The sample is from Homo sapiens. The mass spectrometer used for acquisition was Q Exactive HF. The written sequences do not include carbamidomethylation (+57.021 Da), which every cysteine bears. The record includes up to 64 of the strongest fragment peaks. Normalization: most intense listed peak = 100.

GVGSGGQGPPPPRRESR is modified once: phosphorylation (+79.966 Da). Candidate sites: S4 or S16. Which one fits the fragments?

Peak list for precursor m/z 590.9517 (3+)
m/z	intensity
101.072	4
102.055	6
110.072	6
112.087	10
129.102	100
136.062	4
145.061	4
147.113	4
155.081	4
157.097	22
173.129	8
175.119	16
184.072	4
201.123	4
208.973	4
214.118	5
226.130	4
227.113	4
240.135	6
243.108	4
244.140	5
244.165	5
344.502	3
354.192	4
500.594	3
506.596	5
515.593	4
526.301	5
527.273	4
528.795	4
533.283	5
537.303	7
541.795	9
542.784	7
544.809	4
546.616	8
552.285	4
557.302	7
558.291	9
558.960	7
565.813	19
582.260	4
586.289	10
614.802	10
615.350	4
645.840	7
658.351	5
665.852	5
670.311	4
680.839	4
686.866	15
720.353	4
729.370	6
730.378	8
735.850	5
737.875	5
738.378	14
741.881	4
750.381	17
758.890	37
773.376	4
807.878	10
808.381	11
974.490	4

S16 bears the modification, and the peptide is GVGSGGQGPPPPRRES(+79.97)R. y(9)++ at 586.289, y(10)++ at 614.802 and y(13)++ at 735.850 can be matched with the modification on S16, but not with it on S4.

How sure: 0.99
Assignments: 129.102 -> a(2)+, 758.890 -> y(15)-H3PO4++, 157.097 -> b(2)+, 565.813 -> y(10)-H3PO4++, 175.119 -> y(1)+, 686.866 -> y(13)-H3PO4++, 808.381 -> y(15)++ 13C, 807.878 -> y(15)++, 586.289 -> y(9)++, 614.802 -> y(10)++, 112.087 -> imm. R-NH3, 558.291 -> precursor-H3PO4+++, 730.378 -> y(14)-H3PO4++, 537.303 -> y(9)-H3PO4++, 102.055 -> imm. E, 214.118 -> b(3)+, 658.351 -> y(12)-H3PO4++, 735.850 -> y(13)++, 244.140 -> y(2)-H3PO4+, 582.260 -> b(8)-H2O+, 101.072 -> imm. Q, 243.108 -> internal-GGQ, 145.061 -> internal-GS, 155.081 -> internal-GP, 670.311 -> y(11)-NH3++